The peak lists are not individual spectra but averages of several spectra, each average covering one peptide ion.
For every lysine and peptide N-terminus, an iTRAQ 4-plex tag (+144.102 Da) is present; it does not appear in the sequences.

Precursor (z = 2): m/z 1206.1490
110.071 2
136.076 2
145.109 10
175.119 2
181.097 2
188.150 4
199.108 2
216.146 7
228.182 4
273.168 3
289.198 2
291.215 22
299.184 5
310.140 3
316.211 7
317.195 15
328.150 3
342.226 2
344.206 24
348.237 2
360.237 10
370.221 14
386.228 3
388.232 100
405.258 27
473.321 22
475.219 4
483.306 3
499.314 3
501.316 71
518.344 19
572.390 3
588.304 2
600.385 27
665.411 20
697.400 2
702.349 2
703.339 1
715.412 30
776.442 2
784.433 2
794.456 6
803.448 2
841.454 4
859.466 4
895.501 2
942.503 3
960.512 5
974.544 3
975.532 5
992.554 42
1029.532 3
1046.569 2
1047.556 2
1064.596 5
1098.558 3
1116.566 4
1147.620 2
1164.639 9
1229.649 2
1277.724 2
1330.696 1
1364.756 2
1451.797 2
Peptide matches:
- ATAIVDSGTSSITAPTEFLNK (99%)
PTMs: only the fixed ones | Molecular formula: C100[13C]6H175N25[15N]2O36 | Residues the ladder does not order: S7-G8, T13-A14
Explained peaks: 388.232 -> b3; 501.316 -> b4; 992.554 -> y7; 715.412 -> b6; 405.258 -> y2; 600.385 -> b5; 291.215 -> y1; 473.321 -> a4; 665.411 -> y4; 518.344 -> y3; 317.195 -> b2; 370.221 -> b3-18; 360.237 -> a3; 145.109 -> intact tag; 1164.639 -> y9; 216.146 -> b1; 794.456 -> y5; 975.532 -> y7-17; 299.184 -> b2-18; 960.512 -> b9; 188.150 -> a1; 1116.566 -> b11-18; 859.466 -> b8; 841.454 -> b8-18; 475.219 -> PTEF internal; 572.390 -> a5; 328.150 -> PTE internal; 974.544 -> y7-18; 1029.532 -> b10-18; 942.503 -> b9-18; 310.140 -> PTE-18 internal; 483.306 -> b4-18; 776.442 -> y5-18; 784.433 -> b7-18; 181.097 -> PT-18 internal; 588.304 -> PTEFL internal; 1364.756 -> y11; 1277.724 -> y10; 702.349 -> PTEFLN internal; 895.501 -> y6; 1047.556 -> y8-17 13C; 199.108 -> PT internal; 289.198 -> a2; 1229.649 -> b12-18; 1451.797 -> y12; 1147.620 -> y9-17; 1046.569 -> y8-17; 697.400 -> b6-18; 1330.696 -> b13-18

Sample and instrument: Sample source (organism): Plasmodium falciparum. Frag. method: HCD.